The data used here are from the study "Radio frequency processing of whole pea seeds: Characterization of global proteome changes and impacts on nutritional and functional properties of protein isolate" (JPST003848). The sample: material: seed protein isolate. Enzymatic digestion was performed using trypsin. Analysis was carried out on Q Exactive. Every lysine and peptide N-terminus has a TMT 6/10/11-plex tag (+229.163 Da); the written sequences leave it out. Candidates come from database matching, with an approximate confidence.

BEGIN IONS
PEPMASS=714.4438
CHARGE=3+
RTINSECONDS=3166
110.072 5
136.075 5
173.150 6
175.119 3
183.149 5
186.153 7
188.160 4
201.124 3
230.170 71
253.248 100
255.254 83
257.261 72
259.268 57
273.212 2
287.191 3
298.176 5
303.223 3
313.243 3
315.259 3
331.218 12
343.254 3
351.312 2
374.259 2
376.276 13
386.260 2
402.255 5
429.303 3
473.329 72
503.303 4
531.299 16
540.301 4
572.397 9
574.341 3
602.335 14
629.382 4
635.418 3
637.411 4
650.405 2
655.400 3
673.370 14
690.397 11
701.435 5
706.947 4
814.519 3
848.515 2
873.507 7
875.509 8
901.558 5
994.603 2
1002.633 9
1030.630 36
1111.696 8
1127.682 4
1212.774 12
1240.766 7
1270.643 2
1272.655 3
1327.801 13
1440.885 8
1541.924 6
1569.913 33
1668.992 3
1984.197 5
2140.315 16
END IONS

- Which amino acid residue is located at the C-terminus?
  The residue is lysine (K).

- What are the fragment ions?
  {"y1 +K": 376.276, "y2 +P": 473.329, "y3 +V": 572.397, "y4 +E": 701.435, "y5 +L": 814.519, "y6 +S": 901.558, "y8 +PI": 1111.696, "b1 +T": 331.218, "b2 +A": 402.255, "b3 +E": 531.299, "b4 +A": 602.335, "b5 +A": 673.370, "b6 +K": 1030.630, "b7 +P": 1127.682, "b8 +I": 1240.766, "b9 +S": 1327.801, "b10 +L": 1440.885, "b11 +E": 1569.913, "b12 +V": 1668.992, "b9-H2O++": 655.400, "a1": 303.223, "a2": 374.259, "a3": 503.303, "a4": 574.341, "a6": 1002.633, "a8": 1212.774, "a11": 1541.924, "int PIS": 298.176, "int PISLE": 540.301, "int EAAK": 629.382, "intact tag": 230.170}

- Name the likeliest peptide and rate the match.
  TAEAAKPISLEVPK
Probability correct: 0.99

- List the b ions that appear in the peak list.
  b1, b2, b3, b4, b5, b6, b7, b8, b9, b10, b11 and b12.

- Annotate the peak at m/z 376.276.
  The ion y1 accounts for m/z 376.276: the last residue (K), charge 1+.

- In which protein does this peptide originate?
  UBA domain-containing protein (KIW84_071891, A0A9D4VJY1, Pisum sativum), residues 74 to 87.

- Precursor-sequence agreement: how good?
  Since the calculated m/z is 714.4431, the error works out to +0.9 ppm.